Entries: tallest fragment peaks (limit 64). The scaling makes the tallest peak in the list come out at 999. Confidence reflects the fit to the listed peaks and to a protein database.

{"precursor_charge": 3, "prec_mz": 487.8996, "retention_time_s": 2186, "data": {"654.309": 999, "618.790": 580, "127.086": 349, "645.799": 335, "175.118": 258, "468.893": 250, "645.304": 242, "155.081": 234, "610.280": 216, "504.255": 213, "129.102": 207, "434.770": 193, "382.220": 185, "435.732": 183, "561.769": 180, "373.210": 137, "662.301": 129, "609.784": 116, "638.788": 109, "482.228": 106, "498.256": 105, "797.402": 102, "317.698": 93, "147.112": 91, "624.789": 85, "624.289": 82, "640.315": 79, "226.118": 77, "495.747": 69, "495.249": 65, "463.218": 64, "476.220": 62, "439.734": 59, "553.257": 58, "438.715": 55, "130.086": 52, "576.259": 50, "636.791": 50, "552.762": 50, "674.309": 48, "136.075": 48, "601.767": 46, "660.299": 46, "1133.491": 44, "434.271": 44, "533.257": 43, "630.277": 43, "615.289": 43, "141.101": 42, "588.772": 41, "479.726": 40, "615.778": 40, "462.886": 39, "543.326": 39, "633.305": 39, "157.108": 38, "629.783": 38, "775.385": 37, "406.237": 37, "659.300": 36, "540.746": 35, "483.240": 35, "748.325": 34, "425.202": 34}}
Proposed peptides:
1. GPANDEDEFRRR (almost certain)
Chemical formula: C59H92N22O22
Mass error: +0.9 ppm
Explained intensity: 63%
Observed mass: 1460.677 Da
Stretches of unproven order: F9-R11
Ions assigned:
| m/z | ion |
|---|---|
| 175.118 | y(1) |
| 317.698 | y(4)(2+) |
| 382.220 | y(5)(2+) |
| 439.734 | y(6)(2+) |
| 504.255 | y(7)(2+) |
| 561.769 | y(8)(2+) |
| 618.790 | y(9)(2+) |
| 654.309 | y(10)(2+) |
| 468.893 | y(11)(3+) |
| 155.081 | b(2) |
| 226.118 | b(3) |
| 157.108 | y(1)-18 |
| 495.249 | y(7)-18(2+) |
| 552.762 | y(8)-18(2+) |
| 553.257 | y(8)-17(2+) |
| 609.784 | y(9)-18(2+) |
| 610.280 | y(9)-17(2+) |
| 645.304 | y(10)-18(2+) |
| 645.799 | y(10)-17(2+) |
| 127.086 | a(2) |
| 482.228 | precursor-17(3+) |
| 495.747 | y(7)-18(2+) 13C |
Likely co-fragmented peptide: GGSLEDAEAK [z=2] - y(1) 147.112, y(5) 533.257, b(7) 630.277, y(6) 662.301, y(7) 775.385

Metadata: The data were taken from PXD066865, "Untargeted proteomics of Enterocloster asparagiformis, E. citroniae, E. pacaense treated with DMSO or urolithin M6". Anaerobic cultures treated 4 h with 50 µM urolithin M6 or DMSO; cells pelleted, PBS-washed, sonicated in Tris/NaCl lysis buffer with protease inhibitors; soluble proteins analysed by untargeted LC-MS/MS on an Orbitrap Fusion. Experimental condition: material: cell lysate; treatment: vehicle (DMSO); time: 4 h. Protein digestion was performed with trypsin. Instrument of acquisition: Orbitrap Fusion.